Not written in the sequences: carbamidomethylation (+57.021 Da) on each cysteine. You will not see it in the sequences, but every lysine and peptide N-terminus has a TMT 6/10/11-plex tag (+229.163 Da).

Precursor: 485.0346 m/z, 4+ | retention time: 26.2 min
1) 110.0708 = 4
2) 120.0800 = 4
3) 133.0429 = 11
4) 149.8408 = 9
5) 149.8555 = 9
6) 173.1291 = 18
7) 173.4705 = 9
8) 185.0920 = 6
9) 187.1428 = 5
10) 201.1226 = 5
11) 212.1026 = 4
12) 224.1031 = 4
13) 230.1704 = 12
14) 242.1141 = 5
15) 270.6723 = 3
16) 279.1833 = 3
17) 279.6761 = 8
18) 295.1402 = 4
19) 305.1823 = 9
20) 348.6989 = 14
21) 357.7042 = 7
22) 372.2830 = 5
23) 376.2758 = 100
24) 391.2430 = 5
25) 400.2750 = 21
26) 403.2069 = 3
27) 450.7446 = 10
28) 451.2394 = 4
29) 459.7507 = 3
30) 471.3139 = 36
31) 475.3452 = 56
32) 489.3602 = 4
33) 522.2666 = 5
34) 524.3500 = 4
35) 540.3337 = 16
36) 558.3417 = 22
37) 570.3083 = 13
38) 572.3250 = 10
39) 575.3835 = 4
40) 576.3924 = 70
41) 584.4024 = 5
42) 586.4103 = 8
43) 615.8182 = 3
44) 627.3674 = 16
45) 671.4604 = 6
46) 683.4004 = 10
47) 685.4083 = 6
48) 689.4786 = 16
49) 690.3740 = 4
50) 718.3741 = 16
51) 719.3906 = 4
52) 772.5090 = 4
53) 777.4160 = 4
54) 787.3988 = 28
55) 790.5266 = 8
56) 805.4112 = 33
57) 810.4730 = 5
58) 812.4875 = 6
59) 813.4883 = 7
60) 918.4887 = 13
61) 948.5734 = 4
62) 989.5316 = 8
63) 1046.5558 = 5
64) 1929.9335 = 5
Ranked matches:
* GLASCSLAGTTLTVK (prob. 0.99)
Modified residues: only the fixed ones; Elemental formula: C78[13C]8H151N19[15N]2O26S; Calculated mass: 1936.1069 Da; Matched intensity: 67%; Bond coverage: 13 of 14; Precursor neutral mass: 1936.109 Da
Marked peaks:
376.2758 → y_1
475.3452 → y_2
576.3924 → y_3
689.4786 → y_4
790.5266 → y_5
400.2750 → b_2
471.3139 → b_3
558.3417 → b_4
718.3741 → b_5
805.4112 → b_6
918.4887 → b_7
989.5316 → b_8
1046.5558 → b_9
671.4604 → y_4-H2O
772.5090 → y_5-H2O
540.3337 → b_4-H2O
787.3988 → b_6-H2O
372.2830 → a_2
777.4160 → a_6
173.1291 → internal-SL-CO
201.1226 → internal-SL
133.0429 → imm C(cam)
230.1704 → cleaved tag

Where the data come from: Species sampled: Chlamydomonas reinhardtii. Experimental condition: material: extracellular vesicles from culture medium. Proteins were cut into peptides with trypsin. Run on Orbitrap Fusion, fragmented with HCD.